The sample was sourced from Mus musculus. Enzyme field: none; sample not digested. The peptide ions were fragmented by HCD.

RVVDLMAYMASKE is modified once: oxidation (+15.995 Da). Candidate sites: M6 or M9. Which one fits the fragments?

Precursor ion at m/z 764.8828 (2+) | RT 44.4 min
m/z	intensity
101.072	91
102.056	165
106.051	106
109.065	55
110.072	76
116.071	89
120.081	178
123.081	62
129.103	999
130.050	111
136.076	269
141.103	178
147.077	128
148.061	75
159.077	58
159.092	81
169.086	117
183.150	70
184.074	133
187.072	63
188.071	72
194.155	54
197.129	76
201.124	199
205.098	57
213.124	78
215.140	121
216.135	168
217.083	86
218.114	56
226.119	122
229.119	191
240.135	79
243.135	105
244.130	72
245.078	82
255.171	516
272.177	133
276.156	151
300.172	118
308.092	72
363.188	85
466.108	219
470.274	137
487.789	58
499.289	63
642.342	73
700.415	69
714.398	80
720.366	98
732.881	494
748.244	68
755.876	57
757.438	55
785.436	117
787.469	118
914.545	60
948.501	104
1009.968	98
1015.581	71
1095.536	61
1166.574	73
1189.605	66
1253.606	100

site: M9 | peptide: RVVDLMAYM[Oxidation]ASKE. The observation of b6 at 714.398, b7 at 785.436 and b8 at 948.501 is consistent with M9 and inconsistent with M6.

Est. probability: 99%
What each peak is:
148.061  y1
276.156  y2
363.188  y3
470.274  b4
714.398  b6
785.436  b7
948.501  b8
1095.536  b9
1166.574  b10
1253.606  b11
130.050  y1-H2O
1189.605  b11-CH4SO
757.438  a7
732.881  precursor-CH4SO^2
755.876  precursor-H2O^2
102.056  E immonium
136.076  Y immonium